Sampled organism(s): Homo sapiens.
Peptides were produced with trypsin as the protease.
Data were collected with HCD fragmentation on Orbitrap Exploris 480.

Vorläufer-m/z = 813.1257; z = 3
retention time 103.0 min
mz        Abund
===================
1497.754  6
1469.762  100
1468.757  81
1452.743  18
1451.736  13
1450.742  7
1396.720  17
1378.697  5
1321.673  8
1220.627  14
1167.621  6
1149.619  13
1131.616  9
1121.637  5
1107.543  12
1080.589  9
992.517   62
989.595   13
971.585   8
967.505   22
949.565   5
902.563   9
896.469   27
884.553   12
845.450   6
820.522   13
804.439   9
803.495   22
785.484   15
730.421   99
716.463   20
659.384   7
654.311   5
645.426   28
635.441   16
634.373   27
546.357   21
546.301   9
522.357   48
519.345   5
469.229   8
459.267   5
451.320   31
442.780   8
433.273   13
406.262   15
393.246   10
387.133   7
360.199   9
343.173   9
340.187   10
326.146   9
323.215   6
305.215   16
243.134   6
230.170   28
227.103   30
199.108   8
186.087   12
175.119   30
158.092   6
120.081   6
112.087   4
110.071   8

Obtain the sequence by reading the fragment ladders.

The neutral mass is 2436.355 Da for the 3+ precursor at m/z 813.1257.

We read the y series from the C-terminus, starting from water plus a proton (19.018):
y1 451.320: +432.302 = K(+304.21)
y2 522.357: +71.037 = A
y3 635.441: +113.084 = L/I
y5 820.522: +185.081 = a gap that may be A + N, or G + Q (this step gives no order)
y6 949.565: +129.043 = E
Delta mass, final y ion to intact peptide (MH+): 1487.80 = a gap, left open

b series from the N-terminal end, starting value H+ (1.007):
b1 433.273: +432.266 = Q with the terminal +304.21
b2 546.357: +113.084 = L/I
b3 645.426: +99.069 = V
b4 716.463: +71.037 = A
b5 803.495: +87.032 = S
b6 902.563: +99.068 = V
b7 989.595: +87.032 = S
b8 1149.619: +160.024 = C(+57.02)

Between the cleavages of b 1149.619 and y 949.565, by the precursor mass: 339.19 = a gap, left open

That gives (tmtpro)-QLVASVSC(cam){339.19}E{185.081}LAK(tmtpro); these steps do not settle the rest. Leu and Ile weigh the same, so both are written L.

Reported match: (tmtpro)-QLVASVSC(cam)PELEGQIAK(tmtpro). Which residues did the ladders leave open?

PEL weighs 339.179, for the gap of 339.19.
GQ weighs 185.080, for the gap of 185.081.
The whole peptide comes to 2436.354 Da, against 2436.355 measured.

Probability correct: 99%
Peaks accounted for:
m/z 305.215: whole tag
m/z 340.187: int(PEL)
m/z 387.133: int(C(cam)PE)
m/z 433.273: b1
m/z 451.320: y1
m/z 469.229: int(PELE)
m/z 522.357: y2
m/z 546.357: b2
m/z 635.441: y3
m/z 645.426: b3
m/z 654.311: int(PELEGQ)
m/z 716.463: b4
m/z 785.484: b5-H2O
m/z 803.495: b5
m/z 820.522: y5
m/z 884.553: b6-H2O
m/z 902.563: b6
m/z 949.565: y6
m/z 971.585: b7-H2O
m/z 989.595: b7
m/z 1121.637: a8
m/z 1131.616: b8-H2O
m/z 1149.619: b8
Likely also present: (tmtpro)-TLDFDALSVGQR (2+), giving y1 175.119, y3 360.199, y4 459.267, b2 519.345, y5 546.301, b3 634.373, y6 659.384, y7 730.421, y8 845.450, b5 896.469, b6 967.505, y9 992.517, b7 1080.589, y10 1107.543, b8 1167.621, y11 1220.627